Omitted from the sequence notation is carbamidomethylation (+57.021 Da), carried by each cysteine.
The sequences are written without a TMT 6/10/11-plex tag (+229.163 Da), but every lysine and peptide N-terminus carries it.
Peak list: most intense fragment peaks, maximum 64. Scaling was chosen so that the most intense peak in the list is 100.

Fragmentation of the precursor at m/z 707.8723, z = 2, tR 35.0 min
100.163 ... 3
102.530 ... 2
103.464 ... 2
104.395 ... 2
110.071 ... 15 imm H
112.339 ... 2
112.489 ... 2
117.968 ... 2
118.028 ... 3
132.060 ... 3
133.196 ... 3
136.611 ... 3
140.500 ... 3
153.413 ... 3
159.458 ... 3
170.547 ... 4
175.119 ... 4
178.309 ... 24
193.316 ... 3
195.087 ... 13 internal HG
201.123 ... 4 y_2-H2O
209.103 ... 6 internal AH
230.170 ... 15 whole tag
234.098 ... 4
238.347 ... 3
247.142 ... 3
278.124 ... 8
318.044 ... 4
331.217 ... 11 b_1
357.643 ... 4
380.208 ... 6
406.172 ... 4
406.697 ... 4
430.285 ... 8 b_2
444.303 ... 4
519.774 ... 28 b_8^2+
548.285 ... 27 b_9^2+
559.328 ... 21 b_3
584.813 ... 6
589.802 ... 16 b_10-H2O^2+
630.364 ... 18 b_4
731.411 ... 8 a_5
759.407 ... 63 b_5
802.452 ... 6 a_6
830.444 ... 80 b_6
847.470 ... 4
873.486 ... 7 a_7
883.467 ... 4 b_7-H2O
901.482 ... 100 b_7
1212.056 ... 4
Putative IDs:
1. TVEAEAAHGTVT - 99%
PTMs: only the fixed ones
Theoretical neutral mass: 1413.7303 Da
Precursor mass error: -0.2 ppm
Share of listed intensity explained: 78%
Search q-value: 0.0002
From protein: Isocitrate dehydrogenase [NADP] cytoplasmic (Idh1, O88844)
Peptide ends: one end was not made by the enzyme
Residues the ladder does not order: T10-T12

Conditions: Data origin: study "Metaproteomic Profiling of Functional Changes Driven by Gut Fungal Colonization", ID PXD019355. In terms of species, the sample is from Mus musculus. The sample: material: jejunal tissue. The proteins had been digested by trypsin. These are HCD spectra acquired on Orbitrap Fusion Lumos.